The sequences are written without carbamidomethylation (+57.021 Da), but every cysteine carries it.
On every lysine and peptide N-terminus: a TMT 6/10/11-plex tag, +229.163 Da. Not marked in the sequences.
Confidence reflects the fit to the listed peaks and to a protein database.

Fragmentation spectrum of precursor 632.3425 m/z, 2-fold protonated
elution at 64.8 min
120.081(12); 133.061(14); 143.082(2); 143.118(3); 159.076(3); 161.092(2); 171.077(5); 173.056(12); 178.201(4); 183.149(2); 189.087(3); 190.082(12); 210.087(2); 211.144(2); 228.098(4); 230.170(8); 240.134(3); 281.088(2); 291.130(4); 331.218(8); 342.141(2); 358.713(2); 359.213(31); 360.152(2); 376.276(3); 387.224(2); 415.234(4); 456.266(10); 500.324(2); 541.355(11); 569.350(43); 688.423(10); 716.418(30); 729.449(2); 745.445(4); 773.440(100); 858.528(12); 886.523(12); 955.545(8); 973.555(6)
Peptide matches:
1. EPLFGISTGN: near certain, 99%
Mods: only the fixed ones
Chemical formula: C54[13C]4H91N12[15N]O18
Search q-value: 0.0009
Protein: Carbamoyl-phosphate synthase [ammonia], mitochondrial (Cps1, Q8C196)
Location: 288-297
Cleavage: one end was not made by the enzyme
Peak assignments:
120.081(12) "F immonium"; 133.061(14) "y1"; 143.082(2) "none"; 143.118(3) "none"; 159.076(3) "internal TG"; 161.092(2) "internal ST-CO"; 171.077(5) "internal ST-H2O"; 173.056(12) "y2-NH3"; 178.201(4) "none"; 183.149(2) "internal PL-CO"; 189.087(3) "internal ST"; 190.082(12) "y2"; 210.087(2) "none"; 211.144(2) "internal PL"; 228.098(4) "none"; 230.170(8) "tag ion"; 240.134(3) "none"; 281.088(2) "none"; 291.130(4) "y3"; 331.218(8) "a1"; 342.141(2) "none"; 358.713(2) "none"; 359.213(31) "b1"; 360.152(2) "y4-H2O"; 376.276(3) "none"; 387.224(2) "none"; 415.234(4) "internal PLFG"; 456.266(10) "b2"; 500.324(2) "none"; 541.355(11) "a3"; 569.350(43) "b3"; 688.423(10) "a4"; 716.418(30) "b4"; 729.449(2) "none"; 745.445(4) "a5"; 773.440(100) "b5"; 858.528(12) "a6"; 886.523(12) "b6"; 955.545(8) "b7-H2O"; 973.555(6) "b7"

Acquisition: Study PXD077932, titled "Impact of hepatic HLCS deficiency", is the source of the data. Material from Mus musculus was analysed. The proteins had been digested by trypsin. Spectra were acquired by HCD fragmentation; the instrument was Orbitrap Fusion Lumos.